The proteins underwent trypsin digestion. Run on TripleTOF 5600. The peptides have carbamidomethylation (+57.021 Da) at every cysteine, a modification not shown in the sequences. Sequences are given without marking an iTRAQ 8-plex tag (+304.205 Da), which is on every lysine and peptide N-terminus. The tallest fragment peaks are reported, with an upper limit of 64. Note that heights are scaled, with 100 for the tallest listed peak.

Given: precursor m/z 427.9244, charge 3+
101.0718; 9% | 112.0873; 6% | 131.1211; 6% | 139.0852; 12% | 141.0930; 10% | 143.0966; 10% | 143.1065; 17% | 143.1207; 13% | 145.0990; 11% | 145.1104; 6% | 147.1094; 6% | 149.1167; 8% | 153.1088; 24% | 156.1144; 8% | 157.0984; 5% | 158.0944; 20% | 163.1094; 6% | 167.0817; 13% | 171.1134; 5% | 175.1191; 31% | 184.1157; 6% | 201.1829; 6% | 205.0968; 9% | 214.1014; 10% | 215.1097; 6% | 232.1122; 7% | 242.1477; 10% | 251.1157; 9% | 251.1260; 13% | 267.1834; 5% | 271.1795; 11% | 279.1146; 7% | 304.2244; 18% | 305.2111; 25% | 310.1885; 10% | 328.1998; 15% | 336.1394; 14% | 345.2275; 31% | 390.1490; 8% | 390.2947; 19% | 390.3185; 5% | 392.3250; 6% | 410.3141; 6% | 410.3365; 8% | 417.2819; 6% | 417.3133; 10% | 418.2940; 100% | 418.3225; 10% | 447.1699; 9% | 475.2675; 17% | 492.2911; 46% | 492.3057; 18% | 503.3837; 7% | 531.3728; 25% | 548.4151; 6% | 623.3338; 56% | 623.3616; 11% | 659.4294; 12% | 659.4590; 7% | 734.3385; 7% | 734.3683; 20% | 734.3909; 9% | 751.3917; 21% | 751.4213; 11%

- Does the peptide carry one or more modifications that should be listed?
  No reportable modification.

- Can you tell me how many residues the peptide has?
  Residue count: 8.

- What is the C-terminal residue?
  Arginine, R.

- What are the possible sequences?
  ILQMFGLR, probability 95%; alternatively LLQMFGLR, probability 5%
The I/L forms fit the peaks equally well.

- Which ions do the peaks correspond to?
  101.0718 = imm Q; 112.0873 = imm R-NH3; 158.0944 = y1-NH3; 171.1134 = int(GL); 175.1191 = y1; 205.0968 = int(FG); 242.1477 = int(LQ); 271.1795 = y2-NH3; 279.1146 = int(MF); 305.2111 = intact tag; 328.1998 = y3-NH3; 336.1394 = int(MFG); 345.2275 = y3; 390.2947 = a1; 418.2940 = b1; 475.2675 = y4-NH3; 492.2911 = y4; 503.3837 = a2; 531.3728 = b2; 623.3338 = y5; 659.4294 = b3; 734.3683 = y6-NH3; 751.3917 = y6